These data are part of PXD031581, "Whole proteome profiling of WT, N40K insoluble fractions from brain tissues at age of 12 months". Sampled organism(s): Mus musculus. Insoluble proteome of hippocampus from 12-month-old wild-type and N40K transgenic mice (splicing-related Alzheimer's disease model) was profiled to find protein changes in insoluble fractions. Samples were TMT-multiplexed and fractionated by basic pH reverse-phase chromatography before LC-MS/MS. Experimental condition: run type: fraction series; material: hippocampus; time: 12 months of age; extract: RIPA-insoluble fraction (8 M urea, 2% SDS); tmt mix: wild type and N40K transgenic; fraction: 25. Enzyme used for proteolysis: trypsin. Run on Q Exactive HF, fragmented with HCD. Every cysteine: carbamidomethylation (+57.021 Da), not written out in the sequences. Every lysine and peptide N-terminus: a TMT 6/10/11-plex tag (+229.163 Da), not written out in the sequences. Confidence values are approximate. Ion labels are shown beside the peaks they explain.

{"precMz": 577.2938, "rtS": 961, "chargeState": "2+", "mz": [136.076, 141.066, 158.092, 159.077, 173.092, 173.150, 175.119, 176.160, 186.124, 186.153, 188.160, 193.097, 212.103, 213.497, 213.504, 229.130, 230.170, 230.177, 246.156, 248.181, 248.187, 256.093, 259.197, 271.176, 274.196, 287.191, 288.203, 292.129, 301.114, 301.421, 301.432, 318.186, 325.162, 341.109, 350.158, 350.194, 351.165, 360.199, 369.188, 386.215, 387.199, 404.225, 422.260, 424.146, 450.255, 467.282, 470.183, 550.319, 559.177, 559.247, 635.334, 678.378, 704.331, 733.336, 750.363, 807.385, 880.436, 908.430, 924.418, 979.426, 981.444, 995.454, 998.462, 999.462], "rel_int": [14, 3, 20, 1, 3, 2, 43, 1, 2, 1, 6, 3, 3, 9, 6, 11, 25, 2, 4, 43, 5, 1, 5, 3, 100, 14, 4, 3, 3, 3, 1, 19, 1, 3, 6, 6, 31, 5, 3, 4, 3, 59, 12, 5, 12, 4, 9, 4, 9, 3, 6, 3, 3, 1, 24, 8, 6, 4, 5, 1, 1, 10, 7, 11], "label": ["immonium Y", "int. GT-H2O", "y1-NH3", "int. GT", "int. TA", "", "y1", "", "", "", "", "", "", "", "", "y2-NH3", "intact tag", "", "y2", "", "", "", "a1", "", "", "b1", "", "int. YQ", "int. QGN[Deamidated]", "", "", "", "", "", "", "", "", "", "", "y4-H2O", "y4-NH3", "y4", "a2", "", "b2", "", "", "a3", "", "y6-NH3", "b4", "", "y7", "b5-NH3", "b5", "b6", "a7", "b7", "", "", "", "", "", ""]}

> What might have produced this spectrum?
1. GYQGN[Deamidated]GTAR (near certain, 99%)

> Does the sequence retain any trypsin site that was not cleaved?
There are none.

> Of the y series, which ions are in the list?
y1, y2, y4 and y7.